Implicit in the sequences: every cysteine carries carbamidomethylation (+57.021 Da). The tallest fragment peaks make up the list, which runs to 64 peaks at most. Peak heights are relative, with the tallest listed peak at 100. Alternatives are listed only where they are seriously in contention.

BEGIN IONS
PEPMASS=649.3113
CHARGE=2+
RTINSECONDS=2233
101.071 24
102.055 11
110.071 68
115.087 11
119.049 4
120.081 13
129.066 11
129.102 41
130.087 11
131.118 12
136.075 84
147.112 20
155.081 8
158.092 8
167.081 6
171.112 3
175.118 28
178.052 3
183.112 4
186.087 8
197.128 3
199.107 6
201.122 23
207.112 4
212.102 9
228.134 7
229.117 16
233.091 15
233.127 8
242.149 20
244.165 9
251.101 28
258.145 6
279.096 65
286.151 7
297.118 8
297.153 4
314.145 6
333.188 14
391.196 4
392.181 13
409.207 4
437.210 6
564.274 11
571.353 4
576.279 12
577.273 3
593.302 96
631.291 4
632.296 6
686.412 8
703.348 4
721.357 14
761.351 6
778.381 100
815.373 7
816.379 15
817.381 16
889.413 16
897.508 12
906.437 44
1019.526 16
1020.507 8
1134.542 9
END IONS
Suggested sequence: YDLQGQPYGTR 99%
Formula: C57H84N16O19 | Error: -1.4 ppm | Matched intensity: 61% | Bonds covered: 8 of 10
Annotation:
- 101.071: imm Q
- 136.075: imm Y
- 158.092: y1-NH3
- 175.118: y1
- 186.087: int. QG
- 201.122: int. DL-CO
- 229.117: int. DL
- 242.149: int. LQ
- 251.101: a2
- 279.096: b2
- 297.153: y5++
- 314.145: int. QGQ
- 333.188: y3
- 392.181: b3
- 576.279: y5-NH3
- 593.302: y5
- 703.348: y6-H2O
- 721.357: y6
- 761.351: y7-NH3
- 778.381: y7
- 889.413: y8-NH3
- 906.437: y8
- 1019.526: y9
- 1134.542: y10

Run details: Derived from Homo sapiens. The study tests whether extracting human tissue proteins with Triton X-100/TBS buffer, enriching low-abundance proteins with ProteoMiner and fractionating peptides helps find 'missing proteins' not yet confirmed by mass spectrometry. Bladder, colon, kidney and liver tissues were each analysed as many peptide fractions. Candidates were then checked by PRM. Spectra were acquired by HCD fragmentation.